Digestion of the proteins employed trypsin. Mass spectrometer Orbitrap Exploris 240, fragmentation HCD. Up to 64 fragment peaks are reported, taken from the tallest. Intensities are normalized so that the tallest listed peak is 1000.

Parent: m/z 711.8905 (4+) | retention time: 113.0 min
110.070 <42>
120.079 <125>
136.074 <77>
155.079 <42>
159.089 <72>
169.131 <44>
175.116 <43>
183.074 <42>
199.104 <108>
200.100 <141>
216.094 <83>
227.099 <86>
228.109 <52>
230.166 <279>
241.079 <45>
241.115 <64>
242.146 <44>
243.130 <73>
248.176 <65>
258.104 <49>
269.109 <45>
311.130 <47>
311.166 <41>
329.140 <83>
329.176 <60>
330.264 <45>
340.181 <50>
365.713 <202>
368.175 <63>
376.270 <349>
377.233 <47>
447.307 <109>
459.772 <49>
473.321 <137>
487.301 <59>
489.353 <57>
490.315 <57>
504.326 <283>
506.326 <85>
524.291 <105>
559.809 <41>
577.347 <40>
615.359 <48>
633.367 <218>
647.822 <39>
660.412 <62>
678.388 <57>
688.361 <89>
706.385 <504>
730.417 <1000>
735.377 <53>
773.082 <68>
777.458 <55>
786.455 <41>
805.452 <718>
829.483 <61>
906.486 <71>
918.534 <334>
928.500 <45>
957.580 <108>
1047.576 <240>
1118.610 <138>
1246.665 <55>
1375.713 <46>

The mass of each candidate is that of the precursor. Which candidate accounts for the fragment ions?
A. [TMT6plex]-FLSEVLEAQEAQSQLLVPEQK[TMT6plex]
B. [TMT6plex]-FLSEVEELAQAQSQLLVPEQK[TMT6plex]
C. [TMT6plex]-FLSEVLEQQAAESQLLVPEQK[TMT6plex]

Answer A: [TMT6plex]-FLSEVLEAQEAQSQLLVPEQK[TMT6plex]. Matching b and y ions: 16 for A, 12 for B and 13 for C.

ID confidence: 99%
Peak annotations:
y4	730.417
b5	805.452
b4	706.385
y1	376.270
b6	918.534
y2	504.326
tag ion	230.166
b7	1047.576
y3	633.367
y4 2+	365.713
internal-AQ	200.100
b8	1118.610
imm. F	120.079
internal-PE-CO	199.104
internal-PE	227.099
internal-EAQ	329.140
internal-QS	216.094
internal-LE	243.130
y5	829.483
internal-SQL	329.176
y2-NH3	487.301
a4	678.388
b2	490.315
a5	777.458
b9	1246.665
internal-QE	258.104
y3-H2O	615.359
b1	377.233
internal-EAQ-H2O	311.130
b10	1375.713
internal-QL	242.146
internal-SQL-H2O	311.166
b3	577.347